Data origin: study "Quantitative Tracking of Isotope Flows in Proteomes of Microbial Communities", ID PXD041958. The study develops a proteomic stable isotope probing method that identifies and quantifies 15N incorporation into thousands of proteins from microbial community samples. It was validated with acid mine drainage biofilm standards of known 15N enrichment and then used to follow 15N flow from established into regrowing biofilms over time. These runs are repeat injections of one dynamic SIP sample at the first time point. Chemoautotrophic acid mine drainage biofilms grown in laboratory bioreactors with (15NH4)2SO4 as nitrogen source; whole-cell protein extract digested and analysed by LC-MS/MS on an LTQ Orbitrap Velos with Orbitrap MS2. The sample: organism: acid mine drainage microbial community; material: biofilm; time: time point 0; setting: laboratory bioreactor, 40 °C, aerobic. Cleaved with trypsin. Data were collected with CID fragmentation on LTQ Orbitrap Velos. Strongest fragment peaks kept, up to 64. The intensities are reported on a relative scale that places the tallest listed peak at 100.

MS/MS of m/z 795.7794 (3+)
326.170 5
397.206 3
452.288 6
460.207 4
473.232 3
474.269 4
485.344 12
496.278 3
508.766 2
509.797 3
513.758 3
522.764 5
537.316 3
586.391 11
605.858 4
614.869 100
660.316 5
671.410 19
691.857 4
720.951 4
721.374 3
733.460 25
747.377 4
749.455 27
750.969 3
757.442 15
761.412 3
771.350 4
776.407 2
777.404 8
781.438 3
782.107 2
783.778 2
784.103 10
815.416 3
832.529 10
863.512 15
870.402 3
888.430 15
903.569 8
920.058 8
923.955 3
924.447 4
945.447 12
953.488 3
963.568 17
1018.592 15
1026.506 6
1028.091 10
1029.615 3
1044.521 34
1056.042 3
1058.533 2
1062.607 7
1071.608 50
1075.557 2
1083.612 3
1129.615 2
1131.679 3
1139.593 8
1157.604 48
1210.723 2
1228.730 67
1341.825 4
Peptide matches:
* N[Deamidated]KSESLEVGVIPIDAVFTPLKK (prob. 0.99)
Mods: deamidation on N1
Formula: C109H181N25O34
Theoretical neutral mass: 2384.3203 Da
Mass error: -1.6 ppm
Share of listed intensity explained: 89%
Backbone bonds with an ion: 17 of 21
Observed mass: 2384.316 Da
Residues whose order the peaks leave open: E7-V8, P19-K22
Fragment matches: 326.170 internal PID, 397.206 internal PIDA, 452.288 y8^2, 460.207 b4, 473.232 b9^2, 485.344 y4, 496.278 internal PIDAV, 509.797 y9^2, 513.758 b10-H2O^2, 522.764 b10^2, 586.391 y5, 605.858 y11-H2O^2, 614.869 y11^2, 660.316 b6, 671.410 y12^2, 720.951 y13^2, 733.460 y6, 749.455 y14^2, 757.442 y21^3, 771.350 b7-H2O, 777.404 b15^2, 832.529 y7, 863.512 y16^2, 888.430 b8, 903.569 y8, 920.058 y17^2, 945.447 b9, 963.568 y18^2, 1018.592 y9, 1026.506 b10-H2O, 1028.091 y19^2, 1044.521 b10, 1062.607 y20-H2O^2, 1071.608 y20^2, 1129.615 a11, 1131.679 y10, 1139.593 b11-H2O, 1157.604 b11, 1210.723 y11-H2O, 1228.730 y11, 1341.825 y12